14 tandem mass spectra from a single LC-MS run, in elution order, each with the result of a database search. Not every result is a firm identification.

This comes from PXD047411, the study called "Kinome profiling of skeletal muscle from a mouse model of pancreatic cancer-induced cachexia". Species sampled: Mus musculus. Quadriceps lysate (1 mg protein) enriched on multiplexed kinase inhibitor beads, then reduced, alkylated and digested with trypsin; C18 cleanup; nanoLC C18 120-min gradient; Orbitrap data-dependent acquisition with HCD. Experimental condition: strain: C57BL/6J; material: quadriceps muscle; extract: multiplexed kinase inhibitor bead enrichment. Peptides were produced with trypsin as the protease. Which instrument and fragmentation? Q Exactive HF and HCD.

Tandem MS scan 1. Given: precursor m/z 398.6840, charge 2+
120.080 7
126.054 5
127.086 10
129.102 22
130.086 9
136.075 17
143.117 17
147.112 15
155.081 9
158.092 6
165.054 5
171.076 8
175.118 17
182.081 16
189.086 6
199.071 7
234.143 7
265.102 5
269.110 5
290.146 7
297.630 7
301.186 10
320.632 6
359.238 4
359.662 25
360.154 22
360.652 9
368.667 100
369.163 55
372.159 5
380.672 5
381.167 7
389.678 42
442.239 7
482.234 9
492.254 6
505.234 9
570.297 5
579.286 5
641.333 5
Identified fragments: no assignments
Potential peptides: no reliable match

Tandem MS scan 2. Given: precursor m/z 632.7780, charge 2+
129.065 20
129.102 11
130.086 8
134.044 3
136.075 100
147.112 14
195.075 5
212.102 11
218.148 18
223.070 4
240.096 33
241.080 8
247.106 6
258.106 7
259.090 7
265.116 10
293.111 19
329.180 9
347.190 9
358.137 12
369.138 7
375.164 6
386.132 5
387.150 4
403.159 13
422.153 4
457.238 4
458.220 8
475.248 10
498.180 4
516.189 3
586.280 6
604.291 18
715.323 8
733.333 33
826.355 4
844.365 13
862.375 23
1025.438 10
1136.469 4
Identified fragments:
m/z 134.044: y1
Potential peptides:
1. GHHIGAQSVEDD: 50%
2. EAGEMLQAC[+57.0215]QK: 15%
3. another sequence or form: 35%

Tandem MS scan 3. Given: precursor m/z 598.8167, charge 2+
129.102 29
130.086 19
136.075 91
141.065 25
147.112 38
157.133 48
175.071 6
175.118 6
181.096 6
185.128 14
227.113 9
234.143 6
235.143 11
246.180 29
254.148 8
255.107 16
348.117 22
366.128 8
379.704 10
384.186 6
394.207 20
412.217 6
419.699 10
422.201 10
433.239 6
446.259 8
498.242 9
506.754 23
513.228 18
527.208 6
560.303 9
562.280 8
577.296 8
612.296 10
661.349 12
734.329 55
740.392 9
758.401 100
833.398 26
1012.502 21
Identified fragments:
m/z 147.112: y1
m/z 246.180: y2
m/z 446.259: y4
m/z 560.303: y5
m/z 661.349: y6
m/z 758.401: y7
m/z 379.704: y7²⁺
m/z 1012.502: y10
m/z 506.754: y10²⁺
m/z 185.128: b2
m/z 129.102: y1-H2O
m/z 130.086: y1-NH3
m/z 740.392: y7-H2O
m/z 498.242: y10-NH3²⁺
m/z 422.201: b5-NH3
m/z 157.133: a2
m/z 141.065: internal-GT[-18.0106]
m/z 254.148: internal-LGT[-18.0106]
m/z 255.107: internal-GT[-18.0106]N
m/z 384.186: internal-PTNA
m/z 513.228: internal-PTNAE
m/z 612.296: internal-PTNAEV
Potential peptides:
1. ALGT[-18.0106]NPTNAEVK: 85%
2. another sequence or form: 15%
Mods: dehydration on T4
Monoisotopic mass: 1195.6197 Da
Error: -0.7 ppm
Intensity explained: 60%

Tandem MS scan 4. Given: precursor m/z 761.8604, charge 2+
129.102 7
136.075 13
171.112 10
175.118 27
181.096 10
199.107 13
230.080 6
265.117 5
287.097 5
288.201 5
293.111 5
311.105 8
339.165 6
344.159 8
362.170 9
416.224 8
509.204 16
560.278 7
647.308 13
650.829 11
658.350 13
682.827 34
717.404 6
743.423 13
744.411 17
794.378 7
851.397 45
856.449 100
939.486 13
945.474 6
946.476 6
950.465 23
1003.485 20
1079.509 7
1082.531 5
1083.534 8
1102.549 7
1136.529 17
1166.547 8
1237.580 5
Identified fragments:
m/z 175.118: y1
m/z 658.350: y6
m/z 856.449: y8
m/z 1003.485: y9
m/z 1166.547: y10
m/z 682.827: y12²⁺
m/z 939.486: y9-CH4SO
m/z 1102.549: y10-CH4SO
m/z 650.829: y12-CH4SO²⁺
m/z 339.165: b4-H2O
m/z 344.159: internal-PTY-H2O
m/z 362.170: internal-PTY
m/z 509.204: internal-PTYM[+15.9949]
m/z 136.075: immonium Y
Potential peptides:
1. SAPTYM[+15.9949]PTPEAVSR: 90%
Mods: oxidation on M6
Monoisotopic mass: 1521.7133 Da
Error: -4.7 ppm
Intensity explained: 51%

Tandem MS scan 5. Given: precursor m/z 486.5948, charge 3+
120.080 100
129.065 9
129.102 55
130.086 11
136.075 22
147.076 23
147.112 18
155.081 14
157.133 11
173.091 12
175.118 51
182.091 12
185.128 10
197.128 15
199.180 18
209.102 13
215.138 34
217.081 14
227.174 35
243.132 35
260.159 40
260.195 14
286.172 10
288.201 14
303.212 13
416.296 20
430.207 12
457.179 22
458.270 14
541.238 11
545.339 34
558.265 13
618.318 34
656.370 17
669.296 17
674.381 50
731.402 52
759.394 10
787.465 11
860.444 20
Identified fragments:
m/z 147.112: y1
m/z 303.212: y2
m/z 416.296: y3
m/z 545.339: y4
m/z 674.381: y5
m/z 787.465: y6
m/z 669.296: b6
m/z 129.102: y1-H2O
m/z 130.086: y1-NH3
m/z 656.370: y5-H2O
Potential peptides:
1. HQSNTTLEELRK at M+2: 90%
Mods: none
Monoisotopic mass: 1454.7478 Da
Intensity explained: 26%

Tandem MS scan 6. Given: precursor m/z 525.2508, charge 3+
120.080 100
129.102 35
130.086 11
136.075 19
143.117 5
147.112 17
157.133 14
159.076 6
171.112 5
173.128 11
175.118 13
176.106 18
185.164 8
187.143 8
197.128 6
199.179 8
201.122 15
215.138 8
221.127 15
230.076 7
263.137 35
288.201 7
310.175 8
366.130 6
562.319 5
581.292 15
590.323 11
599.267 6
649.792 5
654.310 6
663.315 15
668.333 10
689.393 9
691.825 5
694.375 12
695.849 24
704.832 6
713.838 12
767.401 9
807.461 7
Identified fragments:
m/z 147.112: y1
m/z 562.319: y5
m/z 663.315: y12²⁺
m/z 713.838: y13²⁺
m/z 129.102: y1-H2O
m/z 130.086: y1-NH3
m/z 654.310: y12-H2O²⁺
m/z 704.832: y13-H2O²⁺
m/z 221.127: a2
m/z 120.080: immonium F
Potential peptides:
1. FTSIEDAPITVQSK plus a calcium ion in place of two protons (+37.947 Da), site not determined: 40%
2. another sequence or form: 60%

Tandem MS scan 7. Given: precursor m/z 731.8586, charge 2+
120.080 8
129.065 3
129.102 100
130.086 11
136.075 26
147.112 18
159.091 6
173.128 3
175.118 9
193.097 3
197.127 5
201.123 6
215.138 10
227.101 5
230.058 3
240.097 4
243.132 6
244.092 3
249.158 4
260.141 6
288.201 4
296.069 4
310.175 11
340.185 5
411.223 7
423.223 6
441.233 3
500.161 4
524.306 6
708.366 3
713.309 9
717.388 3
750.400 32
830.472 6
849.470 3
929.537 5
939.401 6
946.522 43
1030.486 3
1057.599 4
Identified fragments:
m/z 147.112: y1
m/z 310.175: y2
m/z 411.223: y3
m/z 524.306: y4
m/z 750.400: y6
m/z 849.470: y7
m/z 946.522: y8
m/z 713.309: b6
m/z 939.401: b8
m/z 129.102: y1-H2O
m/z 130.086: y1-NH3
m/z 1057.599: y9-NH3
m/z 500.161: b4-NH3
m/z 230.058: a2
m/z 197.127: internal-PV
m/z 215.138: internal-LT
m/z 227.101: internal-PE
m/z 243.132: internal-EL
m/z 260.141: internal-MK
m/z 340.185: internal-PEL
m/z 423.223: internal-PVPE
m/z 441.233: internal-PELT
m/z 136.075: immonium Y
Potential peptides:
1. C[+57.0215]N[-17.0265]MKPVPELTYK: 70%
2. another sequence or form: 30%

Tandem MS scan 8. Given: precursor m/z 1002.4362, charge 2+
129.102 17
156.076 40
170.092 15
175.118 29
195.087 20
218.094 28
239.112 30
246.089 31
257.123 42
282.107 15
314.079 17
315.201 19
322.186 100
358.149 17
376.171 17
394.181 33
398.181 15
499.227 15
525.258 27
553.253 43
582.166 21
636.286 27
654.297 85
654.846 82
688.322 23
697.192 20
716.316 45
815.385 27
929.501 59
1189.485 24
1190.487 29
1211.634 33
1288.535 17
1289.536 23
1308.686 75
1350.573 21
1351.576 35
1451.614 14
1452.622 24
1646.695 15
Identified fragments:
m/z 156.076: y1
m/z 257.123: y2
m/z 394.181: y3
m/z 654.297: y5
m/z 1189.485: y10
m/z 1451.614: y12
m/z 246.089: b2
m/z 553.253: b5
m/z 716.316: b6
m/z 815.385: b7
m/z 1350.573: b12
m/z 239.112: y2-H2O
m/z 376.171: y3-H2O
m/z 636.286: y5-H2O
m/z 398.181: b4-H2O
m/z 218.094: a2
m/z 525.258: a5
m/z 688.322: a6
m/z 195.087: internal-GH
m/z 358.149: internal-GHY
m/z 499.227: internal-PYHT
m/z 1190.487: y10 isotope
m/z 1351.576: b12 isotope
m/z 1452.622: y12 isotope
Potential peptides:
1. NMLGHYVGSFEDPYHTH: 99%
Mods: none
Monoisotopic mass: 2002.8632 Da
Error: -2.7 ppm
Intensity explained: 56%

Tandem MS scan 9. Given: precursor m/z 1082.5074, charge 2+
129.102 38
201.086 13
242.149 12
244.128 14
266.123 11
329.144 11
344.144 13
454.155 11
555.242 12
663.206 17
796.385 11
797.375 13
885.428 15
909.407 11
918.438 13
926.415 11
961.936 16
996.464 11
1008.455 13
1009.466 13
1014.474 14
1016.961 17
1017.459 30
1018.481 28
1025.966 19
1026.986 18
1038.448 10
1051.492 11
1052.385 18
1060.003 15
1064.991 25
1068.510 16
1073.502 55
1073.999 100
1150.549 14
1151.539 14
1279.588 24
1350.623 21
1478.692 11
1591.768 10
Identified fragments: no assignments
Potential peptides: unknown

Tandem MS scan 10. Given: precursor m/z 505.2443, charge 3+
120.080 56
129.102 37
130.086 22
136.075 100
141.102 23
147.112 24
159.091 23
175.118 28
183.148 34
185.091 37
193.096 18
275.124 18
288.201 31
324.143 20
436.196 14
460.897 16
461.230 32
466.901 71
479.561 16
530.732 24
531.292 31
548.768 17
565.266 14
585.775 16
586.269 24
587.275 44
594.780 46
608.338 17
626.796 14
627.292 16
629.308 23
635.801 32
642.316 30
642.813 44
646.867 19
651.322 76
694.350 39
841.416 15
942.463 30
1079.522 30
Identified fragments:
m/z 147.112: y1
m/z 608.338: y5
m/z 594.780: y10²⁺
m/z 651.322: y11²⁺
m/z 466.901: y12³⁺
m/z 129.102: y1-H2O
m/z 130.086: y1-NH3
m/z 585.775: y10-H2O²⁺
m/z 586.269: y10-NH3²⁺
m/z 642.316: y11-H2O²⁺
m/z 642.813: y11-NH3²⁺
m/z 185.091: a2
m/z 136.075: immonium Y
Potential peptides:
1. DPLNETVVGLYQK plus a calcium ion in place of two protons (+37.947 Da), site not determined: 40%
2. another sequence or form: 60%

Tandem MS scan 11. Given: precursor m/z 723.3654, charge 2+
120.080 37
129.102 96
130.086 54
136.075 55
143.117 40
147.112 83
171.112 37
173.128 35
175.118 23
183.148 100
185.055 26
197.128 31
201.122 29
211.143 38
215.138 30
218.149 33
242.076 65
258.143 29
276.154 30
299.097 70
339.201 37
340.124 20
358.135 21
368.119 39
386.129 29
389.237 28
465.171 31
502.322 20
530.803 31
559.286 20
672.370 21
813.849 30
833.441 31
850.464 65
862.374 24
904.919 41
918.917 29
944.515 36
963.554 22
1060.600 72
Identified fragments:
m/z 147.112: y1
m/z 276.154: y2
m/z 389.237: y3
m/z 502.322: y4
m/z 850.464: y7
m/z 963.554: y8
m/z 1060.600: y9
m/z 530.803: y9²⁺
m/z 185.055: b2
m/z 242.076: b3
m/z 299.097: b4
m/z 386.129: b5
m/z 129.102: y1-H2O
m/z 130.086: y1-NH3
m/z 258.143: y2-H2O
m/z 833.441: y7-NH3
m/z 368.119: b5-H2O
m/z 465.171: b6-H2O
m/z 358.135: a5
m/z 183.148: internal-PI-CO
m/z 211.143: internal-PI
m/z 339.201: internal-PIQ
m/z 559.286: internal-PIQGY
m/z 672.370: internal-PIQGYI
m/z 136.075: immonium Y
Potential peptides:
1. SD[-18.0106]GGSPIQGYIIEK: 60%
2. S[-18.0106]DGGSPIQGYIIEK: 25%

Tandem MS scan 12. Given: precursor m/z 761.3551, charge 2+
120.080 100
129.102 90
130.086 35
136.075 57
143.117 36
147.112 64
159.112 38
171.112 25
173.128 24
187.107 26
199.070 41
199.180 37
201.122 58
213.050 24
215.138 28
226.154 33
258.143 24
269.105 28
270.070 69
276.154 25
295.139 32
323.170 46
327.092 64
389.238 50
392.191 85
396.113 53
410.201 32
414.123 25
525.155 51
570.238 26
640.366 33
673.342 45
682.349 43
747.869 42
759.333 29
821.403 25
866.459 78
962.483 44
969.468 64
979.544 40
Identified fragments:
m/z 147.112: y1
m/z 276.154: y2
m/z 389.238: y3
m/z 866.459: y7
m/z 979.544: y8
m/z 213.050: b2
m/z 270.070: b3
m/z 327.092: b4
m/z 414.123: b5
m/z 129.102: y1-H2O
m/z 130.086: y1-NH3
m/z 258.143: y2-H2O
m/z 396.113: b5-H2O
m/z 525.155: b6-H2O
m/z 136.075: immonium Y
Potential peptides:
1. D[-18.0106]DGGSEITNYVLEK: 45%
2. DD[-18.0106]GGSEITNYVLEK: 45%

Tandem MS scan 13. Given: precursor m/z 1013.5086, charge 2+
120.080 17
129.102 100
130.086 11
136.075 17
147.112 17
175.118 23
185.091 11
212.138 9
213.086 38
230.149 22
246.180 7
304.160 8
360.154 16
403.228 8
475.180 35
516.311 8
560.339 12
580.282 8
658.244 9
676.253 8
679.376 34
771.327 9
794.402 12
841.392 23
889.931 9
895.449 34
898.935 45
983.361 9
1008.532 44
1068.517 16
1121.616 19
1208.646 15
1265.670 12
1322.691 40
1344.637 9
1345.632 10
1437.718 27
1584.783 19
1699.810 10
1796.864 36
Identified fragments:
m/z 175.118: y1
m/z 304.160: y2
m/z 403.228: y3
m/z 516.311: y4
m/z 679.376: y5
m/z 794.402: y6
m/z 895.449: y7
m/z 1008.532: y8
m/z 1121.616: y9
m/z 1208.646: y10
m/z 1265.670: y11
m/z 1322.691: y12
m/z 1437.718: y13
m/z 1584.783: y14
m/z 1699.810: y15
m/z 1796.864: y16
m/z 898.935: y16²⁺
m/z 230.149: b2
m/z 889.931: y16-H2O²⁺
m/z 212.138: b2-H2O
m/z 185.091: internal-PD-CO
m/z 213.086: internal-PD
m/z 360.154: internal-PDF
m/z 475.180: internal-PDFD
m/z 120.080: immonium F
m/z 136.075: immonium Y
Potential peptides:
1. TKPDFDGGSIITDYLVER: 99%
Mods: none
Monoisotopic mass: 2025.0055 Da
Error: -1.4 ppm
Intensity explained: 69%

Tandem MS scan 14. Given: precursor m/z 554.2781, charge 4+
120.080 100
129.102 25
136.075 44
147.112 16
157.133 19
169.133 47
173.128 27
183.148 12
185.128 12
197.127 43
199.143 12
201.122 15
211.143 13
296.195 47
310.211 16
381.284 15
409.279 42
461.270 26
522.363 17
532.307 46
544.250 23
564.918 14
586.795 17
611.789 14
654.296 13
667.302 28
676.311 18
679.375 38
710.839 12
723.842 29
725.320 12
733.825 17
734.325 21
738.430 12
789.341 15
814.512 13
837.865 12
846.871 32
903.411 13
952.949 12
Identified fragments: no assignments
Potential peptides: not identified